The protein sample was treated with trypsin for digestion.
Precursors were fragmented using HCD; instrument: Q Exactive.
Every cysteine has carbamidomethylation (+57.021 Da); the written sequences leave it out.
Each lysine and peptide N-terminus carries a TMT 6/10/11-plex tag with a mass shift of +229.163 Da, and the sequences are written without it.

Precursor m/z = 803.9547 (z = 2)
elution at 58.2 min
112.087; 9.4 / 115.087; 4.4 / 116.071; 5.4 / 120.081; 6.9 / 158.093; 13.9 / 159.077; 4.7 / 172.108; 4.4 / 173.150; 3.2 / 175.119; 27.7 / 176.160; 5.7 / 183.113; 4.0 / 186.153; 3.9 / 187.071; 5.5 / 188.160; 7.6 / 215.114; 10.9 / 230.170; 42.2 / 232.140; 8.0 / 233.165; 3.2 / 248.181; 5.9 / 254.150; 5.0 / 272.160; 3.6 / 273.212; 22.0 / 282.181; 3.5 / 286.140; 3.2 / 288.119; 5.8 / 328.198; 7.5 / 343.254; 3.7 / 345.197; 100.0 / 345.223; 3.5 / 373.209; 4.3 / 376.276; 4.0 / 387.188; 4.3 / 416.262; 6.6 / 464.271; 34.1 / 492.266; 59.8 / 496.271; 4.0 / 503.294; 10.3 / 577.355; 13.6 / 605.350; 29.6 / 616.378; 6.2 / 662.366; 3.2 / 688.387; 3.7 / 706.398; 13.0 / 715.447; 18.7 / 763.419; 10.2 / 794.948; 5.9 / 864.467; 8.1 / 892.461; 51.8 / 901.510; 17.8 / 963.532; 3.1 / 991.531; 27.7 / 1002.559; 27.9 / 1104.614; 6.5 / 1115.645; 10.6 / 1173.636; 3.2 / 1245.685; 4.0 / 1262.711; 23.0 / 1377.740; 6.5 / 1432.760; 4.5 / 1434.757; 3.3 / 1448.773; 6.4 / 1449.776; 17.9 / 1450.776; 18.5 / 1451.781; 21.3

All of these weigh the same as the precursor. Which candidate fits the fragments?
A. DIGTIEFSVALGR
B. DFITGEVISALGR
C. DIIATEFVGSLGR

Which one? B, DFITGEVISALGR. The b and y ions that match come to 6 for A, 19 for B and 6 for C.

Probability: 0.99
Fragment ions: 112.087 [R-17 immonium], 120.081 [F immonium], 158.093 [y1-17], 159.077 [int TG], 175.119 [y1], 187.071 [int GE], 215.114 [y2-17], 230.170 [cleaved tag], 232.140 [y2], 254.150 [int ITG-18], 272.160 [int ITG], 286.140 [int GEV], 288.119 [int TGE], 328.198 [y3-17], 345.197 [b1], 345.223 [y3], 387.188 [int TGEV], 416.262 [y4], 464.271 [a2], 492.266 [b2], 503.294 [y5], 577.355 [a3], 605.350 [b3], 616.378 [y6], 688.387 [b4-18], 706.398 [b4], 715.447 [y7], 763.419 [b5], 794.948 [precursor-18^2], 864.467 [a6], 892.461 [b6], 901.510 [y9], 963.532 [a7], 991.531 [b7], 1002.559 [y10], 1104.614 [b8], 1115.645 [y11], 1173.636 [b9-18], 1245.685 [y12-17], 1262.711 [y12]